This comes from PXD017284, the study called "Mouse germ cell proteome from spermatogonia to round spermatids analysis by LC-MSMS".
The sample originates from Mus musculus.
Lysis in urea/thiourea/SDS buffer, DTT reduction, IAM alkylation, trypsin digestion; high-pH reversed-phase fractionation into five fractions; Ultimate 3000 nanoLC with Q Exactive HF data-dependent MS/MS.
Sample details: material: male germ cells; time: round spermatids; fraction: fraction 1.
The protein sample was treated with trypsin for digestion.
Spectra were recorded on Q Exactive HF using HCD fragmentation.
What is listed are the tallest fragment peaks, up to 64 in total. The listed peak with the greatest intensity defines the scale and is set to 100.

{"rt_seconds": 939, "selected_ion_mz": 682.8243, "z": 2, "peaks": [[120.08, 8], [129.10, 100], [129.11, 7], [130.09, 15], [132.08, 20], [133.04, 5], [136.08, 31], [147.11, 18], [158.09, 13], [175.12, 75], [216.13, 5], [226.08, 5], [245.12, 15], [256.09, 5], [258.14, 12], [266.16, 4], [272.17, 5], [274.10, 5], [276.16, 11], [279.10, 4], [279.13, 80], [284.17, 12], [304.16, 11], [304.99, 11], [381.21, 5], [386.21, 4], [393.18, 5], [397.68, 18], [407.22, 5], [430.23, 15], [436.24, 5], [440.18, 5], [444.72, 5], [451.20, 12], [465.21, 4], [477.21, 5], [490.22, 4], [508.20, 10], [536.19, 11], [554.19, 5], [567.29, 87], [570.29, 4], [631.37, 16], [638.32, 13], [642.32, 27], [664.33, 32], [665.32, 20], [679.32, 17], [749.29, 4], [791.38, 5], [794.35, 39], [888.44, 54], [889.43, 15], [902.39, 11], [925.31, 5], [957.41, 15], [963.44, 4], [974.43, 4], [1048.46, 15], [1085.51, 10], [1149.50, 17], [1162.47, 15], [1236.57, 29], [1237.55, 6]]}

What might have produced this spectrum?
KSTC[Carbamidomethyl]PSTLGEER
Probability correct: 0.99

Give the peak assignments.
{"y(1)": 175.12, "y(2)": 304.16, "y(4)": 490.22, "y(7)": 791.38, "y(8)": 888.44, "y(8)++": 444.72, "y(9)": 1048.46, "y(10)": 1149.50, "y(11)": 1236.57, "b(2)": 216.13, "b(4)": 477.21, "y(1)-NH3": 158.09, "imm R": 129.11, "imm C(cam)": 133.04}

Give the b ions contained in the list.
b2 and b4.

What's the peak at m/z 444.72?
Ion y(8)++ is the peak at m/z 444.72: the last 8 residues (PSTLGEER), charge 2+.

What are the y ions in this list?
y1, y2, y4, y7, y8, y9, y10 and y11.